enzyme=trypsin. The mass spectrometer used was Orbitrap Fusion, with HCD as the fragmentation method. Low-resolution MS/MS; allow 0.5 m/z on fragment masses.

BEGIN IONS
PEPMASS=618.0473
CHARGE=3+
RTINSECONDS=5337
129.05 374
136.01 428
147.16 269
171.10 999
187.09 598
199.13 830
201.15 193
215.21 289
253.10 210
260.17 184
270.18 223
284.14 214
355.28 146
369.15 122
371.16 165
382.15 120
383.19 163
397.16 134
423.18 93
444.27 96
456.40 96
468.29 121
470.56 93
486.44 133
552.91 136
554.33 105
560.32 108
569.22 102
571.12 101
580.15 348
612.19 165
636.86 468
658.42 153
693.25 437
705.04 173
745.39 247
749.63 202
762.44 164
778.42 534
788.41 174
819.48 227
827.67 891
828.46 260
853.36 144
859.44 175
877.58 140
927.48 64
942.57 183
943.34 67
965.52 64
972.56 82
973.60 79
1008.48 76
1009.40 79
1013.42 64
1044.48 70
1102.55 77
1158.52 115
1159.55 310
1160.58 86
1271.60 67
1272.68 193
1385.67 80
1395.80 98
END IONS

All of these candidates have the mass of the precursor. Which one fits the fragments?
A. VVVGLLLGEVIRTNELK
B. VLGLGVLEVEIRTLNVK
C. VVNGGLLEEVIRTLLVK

The answer is A. Matched fragment ions of the b and y series: 16 for A, 7 for B and 4 for C.

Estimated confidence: near certain, 99%
Assignments:
129.05 → y1-H2O
147.16 → y1
171.10 → a2
199.13 → b2
260.17 → y2
270.18 → a3
355.28 → b4
371.16 → y3-H2O
468.29 → b5
580.15 → y10²⁺
612.19 → precursor-H2O³⁺
636.86 → y11²⁺
693.25 → y12²⁺
749.63 → y13²⁺
778.42 → y14²⁺
827.67 → y15²⁺
853.36 → b16²⁺
972.56 → y8
1158.52 → y10
1271.60 → y11